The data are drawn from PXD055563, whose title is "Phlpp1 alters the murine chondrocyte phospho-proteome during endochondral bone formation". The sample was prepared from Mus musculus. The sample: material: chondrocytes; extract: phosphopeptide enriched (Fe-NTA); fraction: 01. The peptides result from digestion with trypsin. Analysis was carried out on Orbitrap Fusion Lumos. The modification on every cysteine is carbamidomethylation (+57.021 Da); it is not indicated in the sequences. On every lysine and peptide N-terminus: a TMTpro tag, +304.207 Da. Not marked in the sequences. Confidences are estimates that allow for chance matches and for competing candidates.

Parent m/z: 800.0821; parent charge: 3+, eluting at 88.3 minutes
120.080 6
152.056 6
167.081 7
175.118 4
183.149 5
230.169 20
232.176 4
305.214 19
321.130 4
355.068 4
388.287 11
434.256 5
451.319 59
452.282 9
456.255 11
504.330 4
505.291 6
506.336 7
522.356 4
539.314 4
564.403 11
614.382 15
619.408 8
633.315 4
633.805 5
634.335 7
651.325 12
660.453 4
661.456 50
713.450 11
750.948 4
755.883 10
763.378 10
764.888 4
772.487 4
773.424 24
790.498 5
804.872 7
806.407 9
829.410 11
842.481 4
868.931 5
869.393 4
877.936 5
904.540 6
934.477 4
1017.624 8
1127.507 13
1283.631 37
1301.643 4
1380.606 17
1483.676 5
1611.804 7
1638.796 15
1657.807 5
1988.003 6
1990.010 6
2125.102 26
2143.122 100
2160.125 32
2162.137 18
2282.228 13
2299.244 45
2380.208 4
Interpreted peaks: 451.319 = y1, 564.403 = y2, 661.456 = y3, 790.498 = y4, 904.540 = y5, 1017.624 = y6, 452.282 = b1, 539.314 = b2, 842.481 = b4, 804.872 = b10^2+, 869.393 = b11^2+, 772.487 = y4-H2O, 456.255 = b5-H3PO4^2+, 1283.631 = b8-H3PO4, 755.883 = b10-H3PO4^2+, 868.931 = b12-H3PO4^2+, 120.080 = F immonium, 305.214 = cleaved tag
Ranking:
* FSFRS(+79.97)QEDLNEPIK, 99%
PTMs: phosphorylation on S5
Molecular formula: C92[13C]14H167N22[15N]4O34P
Explained intensity: 32%
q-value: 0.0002
Precursor neutral mass: 2397.224 Da